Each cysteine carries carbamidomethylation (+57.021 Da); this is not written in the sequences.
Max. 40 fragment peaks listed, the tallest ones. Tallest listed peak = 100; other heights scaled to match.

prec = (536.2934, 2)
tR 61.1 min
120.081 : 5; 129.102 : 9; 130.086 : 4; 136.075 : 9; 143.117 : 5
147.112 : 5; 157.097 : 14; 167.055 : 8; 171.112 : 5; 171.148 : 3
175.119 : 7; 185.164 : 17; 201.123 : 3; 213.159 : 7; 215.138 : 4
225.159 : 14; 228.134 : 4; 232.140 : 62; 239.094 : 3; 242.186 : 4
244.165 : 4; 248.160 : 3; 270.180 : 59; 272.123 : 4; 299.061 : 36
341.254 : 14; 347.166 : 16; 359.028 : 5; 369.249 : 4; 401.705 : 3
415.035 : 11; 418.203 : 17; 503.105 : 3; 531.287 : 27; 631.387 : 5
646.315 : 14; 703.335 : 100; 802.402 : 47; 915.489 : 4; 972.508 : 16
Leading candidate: VGLVGDLAN(deam)GR
Conf.: very strong, 99%
Bonds covered: 10 of 10
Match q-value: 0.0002
From protein: aspartate carbamoyltransferase (AXG93_1275s1060, A0A176VPE6)
Measured neutral mass: 1070.572 Da
Stretches of unproven order: none
Fragment ions:
129.102: a2+
143.117: int. GL-CO
157.097: b2+
171.112: int. GL
175.119: y1+
185.164: int. LV-CO
213.159: int. LV
232.140: y2+
242.186: a3+
270.180: b3+
272.123: int. VGD
341.254: a4+
347.166: y3+
369.249: b4+
401.705: y8++
418.203: y4+
531.287: y5+
646.315: y6+
703.335: y7+
802.402: y8+
915.489: y9+
972.508: y10+

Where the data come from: Origin (species): Marchantia polymorpha. Sample conditions: run type: fraction series; material: thallus with rhizoids; pooled conditions: Tak-1, Tak-2, Mpfer-1, Mpmri-1; extract: strong cation exchange fractionation; fraction: SCX fraction 5. Proteins were cut into peptides with trypsin. Note that the data were acquired on Q Exactive Plus with HCD fragmentation.